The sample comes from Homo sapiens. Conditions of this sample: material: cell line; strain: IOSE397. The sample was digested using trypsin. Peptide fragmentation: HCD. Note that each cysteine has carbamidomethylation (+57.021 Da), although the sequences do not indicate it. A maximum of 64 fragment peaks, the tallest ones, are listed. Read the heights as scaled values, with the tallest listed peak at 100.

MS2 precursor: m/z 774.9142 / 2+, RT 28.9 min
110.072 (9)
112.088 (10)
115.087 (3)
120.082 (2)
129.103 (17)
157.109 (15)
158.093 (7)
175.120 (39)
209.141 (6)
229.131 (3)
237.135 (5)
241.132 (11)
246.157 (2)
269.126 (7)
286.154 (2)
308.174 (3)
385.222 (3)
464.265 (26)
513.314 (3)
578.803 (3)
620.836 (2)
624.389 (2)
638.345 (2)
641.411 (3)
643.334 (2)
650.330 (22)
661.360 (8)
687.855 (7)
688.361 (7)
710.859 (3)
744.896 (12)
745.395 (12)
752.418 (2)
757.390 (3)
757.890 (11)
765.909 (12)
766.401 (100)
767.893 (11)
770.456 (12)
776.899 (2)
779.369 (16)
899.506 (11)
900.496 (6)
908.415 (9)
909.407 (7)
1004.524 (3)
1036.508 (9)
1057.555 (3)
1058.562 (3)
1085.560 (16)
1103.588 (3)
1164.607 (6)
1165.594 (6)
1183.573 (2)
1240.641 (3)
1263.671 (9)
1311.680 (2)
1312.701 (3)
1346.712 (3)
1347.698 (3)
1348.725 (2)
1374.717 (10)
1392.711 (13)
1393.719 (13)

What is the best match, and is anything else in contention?
REVKKEEGEAFAR (prob. 99%)

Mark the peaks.
p-NH3++: 766.401
y1: 175.120
y4: 464.265
y6: 650.330
y7: 779.369
b9: 1085.560
y1-H2O: 157.109
y12 isotope: 1393.719
y12: 1392.711
b6: 770.456
p-H2O++: 765.909
b7: 899.506
b12: 1374.717
R-NH3 immonium: 112.088
y9: 1036.508
y8: 908.415
y11: 1263.671
b2-NH3: 269.126
b12++ isotope: 688.361
y1-NH3: 158.093
b12++: 687.855
y10: 1164.607
a12: 1346.712
b10++: 578.803
b4: 513.314
y2-NH3: 229.131
b3: 385.222
b5: 641.411
F immonium: 120.082
b2: 286.154
b11-H2O++: 643.334
b5-NH3: 624.389
y2: 246.157

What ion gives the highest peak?
The peak at m/z 766.401 is the ion p-NH3++, which here means the whole peptide after loss of ammonia.

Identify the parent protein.
Ras-related protein Rab-2A (RAB2A, P61019), residues 127 to 139.